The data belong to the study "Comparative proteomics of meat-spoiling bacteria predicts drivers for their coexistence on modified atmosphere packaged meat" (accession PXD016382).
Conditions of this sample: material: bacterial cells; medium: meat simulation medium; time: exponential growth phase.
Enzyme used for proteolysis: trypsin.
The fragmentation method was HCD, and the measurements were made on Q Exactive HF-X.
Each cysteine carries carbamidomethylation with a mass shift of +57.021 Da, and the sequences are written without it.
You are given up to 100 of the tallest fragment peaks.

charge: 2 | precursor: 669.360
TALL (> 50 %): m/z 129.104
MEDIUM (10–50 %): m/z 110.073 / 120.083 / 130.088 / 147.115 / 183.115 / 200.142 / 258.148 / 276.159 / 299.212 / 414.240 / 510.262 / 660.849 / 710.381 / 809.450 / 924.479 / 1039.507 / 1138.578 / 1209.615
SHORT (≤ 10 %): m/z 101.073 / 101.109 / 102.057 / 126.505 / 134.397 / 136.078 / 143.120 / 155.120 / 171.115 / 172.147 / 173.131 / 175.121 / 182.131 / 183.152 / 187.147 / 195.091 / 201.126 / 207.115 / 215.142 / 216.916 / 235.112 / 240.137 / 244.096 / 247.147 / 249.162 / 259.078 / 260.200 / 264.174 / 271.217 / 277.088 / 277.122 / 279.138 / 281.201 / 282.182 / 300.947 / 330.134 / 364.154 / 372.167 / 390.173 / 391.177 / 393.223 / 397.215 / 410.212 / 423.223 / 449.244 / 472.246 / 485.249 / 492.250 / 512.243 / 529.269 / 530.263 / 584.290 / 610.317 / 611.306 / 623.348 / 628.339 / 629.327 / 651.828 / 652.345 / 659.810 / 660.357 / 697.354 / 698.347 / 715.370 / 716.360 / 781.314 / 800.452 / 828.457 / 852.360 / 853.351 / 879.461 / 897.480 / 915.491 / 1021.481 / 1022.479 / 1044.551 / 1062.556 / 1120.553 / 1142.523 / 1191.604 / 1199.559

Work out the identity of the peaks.
a1 = 101.109, immonium E = 102.057, immonium F = 120.083, y1-H2O = 129.104, y1-NH3 = 130.088, int AV-CO = 143.120, y1 = 147.115, int AV = 171.115, a2 = 172.147, int SL-CO = 173.131, b2-H2O = 182.131, b2-NH3 = 183.115, b2 = 200.142, int SL = 201.126, int SF-CO = 207.115, int SF = 235.112, y2-H2O = 258.148, a3 = 271.217, y2 = 276.159, int FE = 277.122, b3-H2O = 281.201, b3-NH3 = 282.182, b3 = 299.212, int VDD = 330.134, int SFE = 364.154, b4-NH3 = 397.215, b4 = 414.240, b9-H2O^2 = 449.244, y4-H2O = 492.250, y4 = 510.262, b5-NH3 = 512.243, b5 = 529.269, b6-NH3 = 611.306, y5 = 623.348, b6 = 628.339, prec-H2O^2 = 660.357, prec-NH3^2 = 660.849, b7-H2O = 697.354, b7-NH3 = 698.347, y6 = 710.381, b7 = 715.370, y7 = 809.450, b8 = 828.457, b9-H2O = 897.480, b9 = 915.491, y8 = 924.479, y9-NH3 = 1022.479, y9 = 1039.507, b10-H2O = 1044.551, b10 = 1062.556, y10 = 1138.578, b11 = 1191.604, y11 = 1209.615

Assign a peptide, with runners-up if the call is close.
KAVDDVSLSFEK (near certain)

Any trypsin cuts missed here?
The missed-cleavage count is 1, with no cut after K1.

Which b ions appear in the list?
b2, b3, b4, b5, b6, b7, b8, b9, b10 and b11.

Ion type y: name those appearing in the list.
y1, y2, y4, y5, y6, y7, y8, y9, y10 and y11.